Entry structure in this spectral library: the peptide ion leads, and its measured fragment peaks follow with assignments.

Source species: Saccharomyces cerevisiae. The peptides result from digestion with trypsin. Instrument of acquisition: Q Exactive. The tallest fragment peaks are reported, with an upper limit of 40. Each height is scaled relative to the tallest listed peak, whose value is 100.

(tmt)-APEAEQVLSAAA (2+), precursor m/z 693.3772
1) 115.087,3
2) 120.081,4
3) 136.076,9
4) 143.082,5 <y2-H2O>
5) 147.077,3
6) 159.077,7 <internal SA>
7) 161.092,8 <y2>
8) 183.113,10 <internal LS-H2O>
9) 201.088,11 <internal EA>
10) 201.124,4 <internal LS>
11) 217.119,12
12) 230.114,4 <internal SAA>
13) 230.171,15 <intact tag>
14) 240.099,10 <internal EQ-H2O>
15) 254.151,4
16) 258.109,6 <internal EQ>
17) 282.182,6
18) 299.674,13
19) 301.208,14 <b1>
20) 358.230,4
21) 364.196,30
22) 372.709,5
23) 376.276,3
24) 428.225,5
25) 471.314,6
26) 477.760,5
27) 527.304,44 <b3>
28) 570.347,3 <a4>
29) 580.331,5 <b4-H2O>
30) 584.398,6
31) 598.341,72 <b4>
32) 699.388,7 <a5>
33) 713.441,17
34) 727.384,61 <b5>
35) 744.410,7
36) 826.525,4
37) 827.448,15 <a6>
38) 855.442,100 <b6>
39) 926.517,5 <a7>
40) 954.512,22 <b7>
Posterior probability: 99%

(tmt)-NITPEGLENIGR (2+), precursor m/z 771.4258
1) 110.071,20
2) 120.081,31
3) 136.076,27
4) 175.119,32 <y1>
5) 176.160,11
6) 201.087,15
7) 228.511,26
8) 229.082,54
9) 230.171,100 <intact tag>
10) 301.209,13
11) 304.163,14
12) 315.260,13
13) 343.255,19
14) 344.214,31 <b1>
15) 376.151,13
16) 376.277,20
17) 429.304,13 <a2>
18) 430.288,9
19) 444.303,8
20) 457.299,22 <b2>
21) 459.189,24
22) 459.269,11 <y4>
23) 505.774,10
24) 506.275,11
25) 529.320,8
26) 543.336,17
27) 543.372,9
28) 558.346,18 <b3>
29) 644.421,11
30) 663.369,8
31) 672.382,14
32) 758.416,11 <y7>
33) 791.416,16
34) 841.464,8 <b6>
35) 984.511,24 <y9>
36) 1085.561,8 <y10>
37) 1383.725,14
38) 1384.731,23
39) 1386.742,8
40) 1387.727,10
Posterior probability: 99%

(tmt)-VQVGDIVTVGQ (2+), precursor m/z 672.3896
1) 120.081,2
2) 147.077,17 <y1>
3) 159.092,3
4) 169.061,2
5) 170.045,12
6) 173.129,8 <internal VT-CO>
7) 183.113,5 <internal VT-H2O>
8) 186.088,2 <y2-H2O>
9) 187.072,15 <y2-NH3>
10) 201.124,7 <internal VT>
11) 204.098,23 <y2>
12) 227.103,2
13) 230.171,14 <intact tag>
14) 272.125,2 <internal VGD>
15) 278.687,2
16) 296.198,2
17) 301.244,4 <a1>
18) 303.167,2 <y3>
19) 319.219,2
20) 329.239,10 <b1>
21) 343.255,2
22) 376.277,2
23) 442.324,2
24) 457.298,19 <b2>
25) 528.372,3 <a3>
26) 529.320,2
27) 545.269,2
28) 556.367,10 <b3>
29) 559.293,3
30) 573.329,2
31) 613.389,5 <b4>
32) 656.431,2
33) 728.415,100 <b5>
34) 813.505,4 <a6>
35) 841.500,37 <b6>
36) 912.573,2 <a7>
37) 940.569,13 <b7>
38) 997.586,2
39) 1023.606,16 <b8-H2O>
40) 1041.616,4 <b8>
Posterior probability: 99%

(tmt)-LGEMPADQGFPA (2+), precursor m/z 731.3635
1) 110.072,8
2) 120.081,46 <F immonium>
3) 136.076,25
4) 169.098,5 <y2-H2O>
5) 173.150,6
6) 176.160,7
7) 187.108,100 <y2>
8) 188.160,6
9) 230.171,69 <intact tag>
10) 244.093,7 <internal DQ>
11) 284.125,14 <internal PAD>
12) 303.224,6
13) 315.260,6 <a1>
14) 317.203,13
15) 331.219,16
16) 343.255,12 <b1>
17) 376.277,17
18) 400.277,7 <b2>
19) 444.303,16
20) 489.360,6
21) 501.325,7 <a3>
22) 515.341,9
23) 529.319,48 <b3>
24) 558.347,5
25) 617.353,9
26) 618.357,24
27) 632.366,13 <a4>
28) 660.360,64 <b4>
29) 674.357,30
30) 703.398,6
31) 714.481,7
32) 800.456,6 <a6>
33) 828.448,12 <b6>
34) 831.442,9
35) 888.464,16
36) 943.478,33 <b7>
37) 1023.533,7
38) 1071.536,9 <b8>
39) 1128.557,15 <b9>
40) 1247.634,5
Posterior probability: 99%